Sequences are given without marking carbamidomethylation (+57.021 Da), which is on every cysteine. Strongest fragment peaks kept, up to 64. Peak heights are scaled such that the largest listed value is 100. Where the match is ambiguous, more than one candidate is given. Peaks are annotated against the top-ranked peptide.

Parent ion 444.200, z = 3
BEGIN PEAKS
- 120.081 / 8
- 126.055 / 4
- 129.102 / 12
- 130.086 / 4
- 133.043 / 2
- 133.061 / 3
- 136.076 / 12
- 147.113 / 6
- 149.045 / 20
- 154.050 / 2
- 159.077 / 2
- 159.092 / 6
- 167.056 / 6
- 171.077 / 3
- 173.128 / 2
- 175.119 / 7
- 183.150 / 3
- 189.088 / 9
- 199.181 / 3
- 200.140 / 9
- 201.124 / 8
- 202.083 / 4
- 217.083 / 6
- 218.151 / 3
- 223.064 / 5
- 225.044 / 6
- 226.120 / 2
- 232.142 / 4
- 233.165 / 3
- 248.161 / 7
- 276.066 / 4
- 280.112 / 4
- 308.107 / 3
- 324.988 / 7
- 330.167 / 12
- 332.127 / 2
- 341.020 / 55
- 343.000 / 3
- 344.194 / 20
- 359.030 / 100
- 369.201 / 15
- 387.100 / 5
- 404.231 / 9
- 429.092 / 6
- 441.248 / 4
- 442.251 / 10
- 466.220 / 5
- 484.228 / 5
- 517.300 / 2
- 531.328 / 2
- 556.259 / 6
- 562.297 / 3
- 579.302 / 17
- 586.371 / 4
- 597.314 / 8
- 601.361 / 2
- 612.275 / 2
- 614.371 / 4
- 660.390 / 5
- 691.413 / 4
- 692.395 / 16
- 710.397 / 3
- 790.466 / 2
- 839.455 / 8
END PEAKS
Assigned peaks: none made
Sequences that fit: no reliable match
Neutral mass: 1329.578 Da

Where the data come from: Species listed for the study: Homo sapiens and Mus musculus. The study identifies proteins interacting with WSB2 in mouse testes and in a human spermatogonia cell line. Lysates were immunoprecipitated with an anti-WSB2 antibody or control IgG and the co-precipitated proteins identified by label-free LC-MS/MS. Conditions of this sample: material: testis lysate; treatment: anti-WSB2 pull-down. For digestion, trypsin was used. MS instrument: Orbitrap Fusion Lumos. Peaks come from MaxQuant's processed lists, in which most multiply charged fragments are given as 1+.